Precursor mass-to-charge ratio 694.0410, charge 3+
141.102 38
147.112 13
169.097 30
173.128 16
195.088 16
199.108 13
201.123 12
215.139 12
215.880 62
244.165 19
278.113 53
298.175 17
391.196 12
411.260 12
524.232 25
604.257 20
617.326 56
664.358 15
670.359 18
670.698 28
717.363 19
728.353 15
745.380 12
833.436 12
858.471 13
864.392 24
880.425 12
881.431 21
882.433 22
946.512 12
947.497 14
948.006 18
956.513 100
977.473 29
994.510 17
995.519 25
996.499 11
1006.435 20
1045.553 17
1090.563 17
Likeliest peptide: APPTLFGHTLGASLEDTKPK (60%) or anything else (40%)
Explained peaks:
- a2, 141.102
- y1, 147.112
- b2, 169.097
- y2, 244.165
- y19(3+), 670.359
- y19(3+) M+1, 670.698
- y18-NH3(2+), 948.006
- y18(2+), 956.513
- y10, 1045.553
Likely also present: TPVLLM[Oxidation]LGQEDR [z=2] - b2 199.108, b3 298.175, b4 411.260, y7 864.392, y8 977.473, y9 1090.563

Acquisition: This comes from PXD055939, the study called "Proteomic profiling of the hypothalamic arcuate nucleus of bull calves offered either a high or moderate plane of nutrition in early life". This one is from Bos taurus. Sample details: material: hypothalamic arcuate nucleus. The sample was digested using trypsin. How were the spectra acquired? On Q Exactive HF, using HCD.